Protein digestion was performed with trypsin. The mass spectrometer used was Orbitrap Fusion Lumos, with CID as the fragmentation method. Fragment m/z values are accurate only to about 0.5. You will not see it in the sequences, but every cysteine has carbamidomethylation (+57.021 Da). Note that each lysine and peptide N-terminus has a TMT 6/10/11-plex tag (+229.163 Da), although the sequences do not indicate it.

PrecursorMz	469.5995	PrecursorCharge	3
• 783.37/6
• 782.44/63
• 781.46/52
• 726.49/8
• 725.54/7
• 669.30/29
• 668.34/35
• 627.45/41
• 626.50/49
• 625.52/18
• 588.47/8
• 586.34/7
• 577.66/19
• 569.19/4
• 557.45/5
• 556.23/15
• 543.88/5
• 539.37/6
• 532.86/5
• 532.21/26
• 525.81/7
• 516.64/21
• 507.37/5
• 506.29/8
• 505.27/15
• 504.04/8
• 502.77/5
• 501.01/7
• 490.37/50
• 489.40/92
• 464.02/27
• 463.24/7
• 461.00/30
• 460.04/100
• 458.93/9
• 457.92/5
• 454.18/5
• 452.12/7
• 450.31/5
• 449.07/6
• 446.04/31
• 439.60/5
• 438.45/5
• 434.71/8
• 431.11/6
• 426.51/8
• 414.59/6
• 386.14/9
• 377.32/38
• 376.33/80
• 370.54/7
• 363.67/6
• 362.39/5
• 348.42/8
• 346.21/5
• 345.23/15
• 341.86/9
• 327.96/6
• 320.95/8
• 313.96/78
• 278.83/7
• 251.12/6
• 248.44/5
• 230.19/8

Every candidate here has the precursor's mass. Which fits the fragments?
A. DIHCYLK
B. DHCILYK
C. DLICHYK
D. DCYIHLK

Answer: D
Totals of matched b and y ions: 7 for A, 7 for B, 7 for C and 13 for D.

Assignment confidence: 98%
Ion assignments:
313.96  y3++
345.23  b1
376.33  y1
460.04  b5++
464.02  precursor-H2O+++
489.40  y2
505.27  b2
516.64  b6++
532.21  y6++
626.50  y3
668.34  b3
781.46  b4